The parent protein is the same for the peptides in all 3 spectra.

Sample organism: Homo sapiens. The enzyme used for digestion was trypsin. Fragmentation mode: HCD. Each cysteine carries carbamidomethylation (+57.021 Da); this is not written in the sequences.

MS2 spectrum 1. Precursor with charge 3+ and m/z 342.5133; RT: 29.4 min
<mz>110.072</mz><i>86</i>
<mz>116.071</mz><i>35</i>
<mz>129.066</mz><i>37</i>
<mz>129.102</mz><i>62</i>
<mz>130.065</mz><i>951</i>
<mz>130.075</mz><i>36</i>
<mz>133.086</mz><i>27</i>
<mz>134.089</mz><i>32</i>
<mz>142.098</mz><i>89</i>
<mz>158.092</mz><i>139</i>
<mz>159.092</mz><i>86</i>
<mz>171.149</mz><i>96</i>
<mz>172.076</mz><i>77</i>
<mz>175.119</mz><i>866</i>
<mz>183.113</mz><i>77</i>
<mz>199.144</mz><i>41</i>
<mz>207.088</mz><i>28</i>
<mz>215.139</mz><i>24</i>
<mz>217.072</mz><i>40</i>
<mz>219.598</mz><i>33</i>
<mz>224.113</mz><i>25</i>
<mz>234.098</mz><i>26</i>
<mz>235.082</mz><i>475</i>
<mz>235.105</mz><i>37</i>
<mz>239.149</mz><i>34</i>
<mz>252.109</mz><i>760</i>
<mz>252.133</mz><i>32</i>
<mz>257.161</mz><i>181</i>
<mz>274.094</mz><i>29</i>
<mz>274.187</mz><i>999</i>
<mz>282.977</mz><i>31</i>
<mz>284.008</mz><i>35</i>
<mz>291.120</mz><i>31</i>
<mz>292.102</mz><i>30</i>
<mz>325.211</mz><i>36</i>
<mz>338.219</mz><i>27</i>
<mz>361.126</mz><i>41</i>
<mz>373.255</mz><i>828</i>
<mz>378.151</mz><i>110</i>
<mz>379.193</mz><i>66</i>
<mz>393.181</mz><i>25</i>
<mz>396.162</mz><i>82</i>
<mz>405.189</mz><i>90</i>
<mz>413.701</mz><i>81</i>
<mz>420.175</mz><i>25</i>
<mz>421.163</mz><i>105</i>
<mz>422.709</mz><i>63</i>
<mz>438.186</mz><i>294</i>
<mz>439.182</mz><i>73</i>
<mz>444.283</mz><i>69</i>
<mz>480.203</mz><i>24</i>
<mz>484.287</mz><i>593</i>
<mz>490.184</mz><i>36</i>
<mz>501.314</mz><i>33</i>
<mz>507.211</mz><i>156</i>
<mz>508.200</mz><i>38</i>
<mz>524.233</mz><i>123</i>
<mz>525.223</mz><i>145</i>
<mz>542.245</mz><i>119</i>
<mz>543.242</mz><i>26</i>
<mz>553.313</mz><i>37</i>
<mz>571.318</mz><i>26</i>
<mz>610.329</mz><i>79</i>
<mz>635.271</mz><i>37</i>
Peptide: NHWSQVVR
Confidence: 99%
Ions assigned: 110.07 [imm(H)]; 158.09 [y1-NH3]; 159.09 [imm(W)]; 171.15 [internal-VV-CO]; 175.12 [y1]; 199.14 [internal-VV]; 219.60 [b3²⁺]; 224.11 [a2]; 234.10 [b2-H2O]; 235.08 [b2-NH3]; 252.11 [b2]; 257.16 [y2-NH3]; 274.19 [y2]; 373.26 [y3]; 420.18 [b3-H2O]; 421.16 [b3-NH3]; 438.19 [b3]; 484.29 [y4-NH3]; 501.31 [y4]; 507.21 [b4-H2O]; 525.22 [b4]; 571.32 [y5-NH3]; 635.27 [b5-H2O]

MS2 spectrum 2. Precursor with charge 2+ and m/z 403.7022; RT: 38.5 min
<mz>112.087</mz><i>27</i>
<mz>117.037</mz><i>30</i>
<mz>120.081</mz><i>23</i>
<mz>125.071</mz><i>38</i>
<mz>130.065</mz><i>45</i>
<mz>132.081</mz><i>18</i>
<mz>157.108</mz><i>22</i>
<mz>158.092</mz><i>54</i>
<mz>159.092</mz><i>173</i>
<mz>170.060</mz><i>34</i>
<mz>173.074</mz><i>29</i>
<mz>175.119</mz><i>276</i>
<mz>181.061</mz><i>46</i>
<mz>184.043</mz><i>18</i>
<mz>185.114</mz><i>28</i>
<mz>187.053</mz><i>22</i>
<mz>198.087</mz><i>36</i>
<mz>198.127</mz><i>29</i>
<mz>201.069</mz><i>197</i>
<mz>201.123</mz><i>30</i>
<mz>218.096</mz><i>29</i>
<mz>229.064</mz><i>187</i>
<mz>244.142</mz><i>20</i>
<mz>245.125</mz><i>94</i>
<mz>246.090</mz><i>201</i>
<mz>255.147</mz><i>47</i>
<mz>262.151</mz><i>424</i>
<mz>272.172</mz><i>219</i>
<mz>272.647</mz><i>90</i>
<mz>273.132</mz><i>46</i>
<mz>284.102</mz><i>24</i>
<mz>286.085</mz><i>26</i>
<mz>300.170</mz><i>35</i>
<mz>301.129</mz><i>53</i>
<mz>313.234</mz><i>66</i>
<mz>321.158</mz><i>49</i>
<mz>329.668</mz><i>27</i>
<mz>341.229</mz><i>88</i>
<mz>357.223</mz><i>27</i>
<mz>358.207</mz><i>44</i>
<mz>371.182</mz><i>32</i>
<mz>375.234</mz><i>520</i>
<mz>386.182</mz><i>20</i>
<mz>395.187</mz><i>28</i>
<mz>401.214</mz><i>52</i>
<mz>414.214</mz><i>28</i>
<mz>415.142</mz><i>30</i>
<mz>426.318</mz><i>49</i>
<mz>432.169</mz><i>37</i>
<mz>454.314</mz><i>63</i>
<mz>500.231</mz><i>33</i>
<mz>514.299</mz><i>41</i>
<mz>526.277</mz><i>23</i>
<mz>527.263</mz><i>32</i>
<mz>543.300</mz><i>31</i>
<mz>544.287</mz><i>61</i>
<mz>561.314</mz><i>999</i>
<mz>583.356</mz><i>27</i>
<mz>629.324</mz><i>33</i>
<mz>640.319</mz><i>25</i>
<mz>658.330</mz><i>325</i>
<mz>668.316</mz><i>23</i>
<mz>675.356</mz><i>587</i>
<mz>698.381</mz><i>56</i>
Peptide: MNWLSR
Confidence: 99%
Ions assigned: 112.09 [imm(R-NH3)]; 157.11 [y1-H2O]; 158.09 [y1-NH3]; 159.09 [imm(W)]; 175.12 [y1]; 201.12 [internal-LS]; 218.10 [a2]; 229.06 [b2-NH3]; 244.14 [y2-H2O]; 245.13 [y2-NH3]; 246.09 [b2]; 262.15 [y2]; 272.65 [y4-NH3²⁺]; 273.13 [internal-NW-CO]; 300.17 [internal-WL]; 301.13 [internal-NW]; 329.67 [y5-NH3²⁺]; 357.22 [y3-H2O]; 358.21 [y3-NH3]; 375.23 [y3]; 395.19 [parent-NH3²⁺]; 414.21 [internal-NWL]; 415.14 [b3-NH3]; 432.17 [b3]; 543.30 [y4-H2O]; 544.29 [y4-NH3]; 561.31 [y4]; 658.33 [y5-NH3]; 675.36 [y5]
Probably mixed in: RAIIEDLEPR (3+, m/z 404.56): 272.17 [y2]; 341.23 [b3]; 401.21 [y3]; 454.31 [b4]; 514.30 [y4]; 583.36 [b5]; 629.32 [y5]; 698.38 [b6]

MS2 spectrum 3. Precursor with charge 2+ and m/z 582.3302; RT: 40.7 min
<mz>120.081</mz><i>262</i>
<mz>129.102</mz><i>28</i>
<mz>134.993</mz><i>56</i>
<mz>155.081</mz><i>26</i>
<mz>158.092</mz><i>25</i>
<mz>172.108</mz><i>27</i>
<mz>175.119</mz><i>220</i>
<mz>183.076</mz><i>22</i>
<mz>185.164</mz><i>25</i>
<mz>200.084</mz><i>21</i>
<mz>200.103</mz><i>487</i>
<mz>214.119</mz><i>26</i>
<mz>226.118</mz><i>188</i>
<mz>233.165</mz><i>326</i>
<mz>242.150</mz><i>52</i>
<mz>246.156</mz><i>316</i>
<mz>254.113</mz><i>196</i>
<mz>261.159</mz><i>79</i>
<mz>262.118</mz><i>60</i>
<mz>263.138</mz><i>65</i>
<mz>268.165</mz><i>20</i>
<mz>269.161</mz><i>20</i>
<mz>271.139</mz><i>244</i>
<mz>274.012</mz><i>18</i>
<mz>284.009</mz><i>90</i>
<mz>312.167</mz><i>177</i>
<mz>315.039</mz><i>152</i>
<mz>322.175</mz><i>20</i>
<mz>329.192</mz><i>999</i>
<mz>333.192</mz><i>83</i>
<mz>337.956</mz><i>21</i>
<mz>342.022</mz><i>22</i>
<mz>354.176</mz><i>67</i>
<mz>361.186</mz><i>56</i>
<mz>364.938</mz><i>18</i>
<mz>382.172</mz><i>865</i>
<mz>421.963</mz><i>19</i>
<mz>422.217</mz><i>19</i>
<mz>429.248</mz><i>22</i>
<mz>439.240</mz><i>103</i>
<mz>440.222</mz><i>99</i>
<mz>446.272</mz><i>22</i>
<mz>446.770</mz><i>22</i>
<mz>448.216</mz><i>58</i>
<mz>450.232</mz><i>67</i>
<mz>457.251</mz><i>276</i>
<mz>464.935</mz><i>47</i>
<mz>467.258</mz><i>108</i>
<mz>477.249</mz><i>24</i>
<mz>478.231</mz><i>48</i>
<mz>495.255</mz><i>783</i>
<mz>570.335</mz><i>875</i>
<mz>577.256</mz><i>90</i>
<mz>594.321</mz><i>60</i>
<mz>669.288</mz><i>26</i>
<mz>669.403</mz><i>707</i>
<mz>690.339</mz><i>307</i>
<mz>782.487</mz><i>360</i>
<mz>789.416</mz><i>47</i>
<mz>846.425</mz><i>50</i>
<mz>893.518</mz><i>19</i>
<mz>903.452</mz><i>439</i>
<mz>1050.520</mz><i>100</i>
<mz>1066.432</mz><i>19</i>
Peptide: (-17.03)-QAAQLVLQPGR
Confidence: 99%
Ions assigned: 155.08 [a2]; 158.09 [y1-NH3]; 172.11 [internal-AQ-CO]; 175.12 [y1]; 183.08 [b2]; 200.10 [internal-AQ]; 226.12 [a3]; 242.15 [internal-QL]; 254.11 [b3]; 271.14 [internal-AAQ]; 312.17 [y3-NH3]; 329.19 [y3]; 354.18 [a4]; 382.17 [b4]; 439.24 [y4-H2O]; 440.22 [y4-NH3]; 457.25 [y4]; 467.26 [a5]; 477.25 [b5-H2O]; 478.23 [b5-NH3]; 495.26 [b5]; 570.34 [y5]; 594.32 [b6]; 669.40 [y6]; 782.49 [y7]; 893.52 [y8-NH3]

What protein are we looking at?
FHF complex subunit HOOK-interacting protein 1B (FHIP1B, Q8N612).

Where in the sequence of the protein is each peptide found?
MNWLSR (4-9), NHWSQVVR (42-49), QAAQLVLQPGR (876-886).

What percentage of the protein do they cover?
25 of the 972 residues, or 3%.